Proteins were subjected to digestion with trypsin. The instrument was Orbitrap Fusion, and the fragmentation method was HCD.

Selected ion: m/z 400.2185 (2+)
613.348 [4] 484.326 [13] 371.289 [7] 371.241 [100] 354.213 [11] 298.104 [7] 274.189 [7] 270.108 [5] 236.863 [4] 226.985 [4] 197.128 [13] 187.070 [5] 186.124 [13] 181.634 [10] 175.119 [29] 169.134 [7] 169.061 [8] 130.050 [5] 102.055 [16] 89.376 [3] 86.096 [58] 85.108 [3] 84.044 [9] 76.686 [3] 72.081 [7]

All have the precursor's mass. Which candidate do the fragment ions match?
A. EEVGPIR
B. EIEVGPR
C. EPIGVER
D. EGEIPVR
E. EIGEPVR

(D)
Matched b and y ions: 1 for A, 1 for B, 1 for C, 5 for D and 3 for E.

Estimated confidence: very strong, 98%
Interpreted peaks: 371.241 -> y3 | 86.096 -> immonium L/I | 175.119 -> y1 | 102.055 -> a1 | 197.128 -> int(PV) | 484.326 -> y4 | 354.213 -> y3-NH3 | 84.044 -> immonium E-H2O | 169.061 -> b2-H2O | 298.104 -> b3-H2O | 72.081 -> immonium V | 274.189 -> y2 | 169.134 -> int(PV-CO) | 187.070 -> b2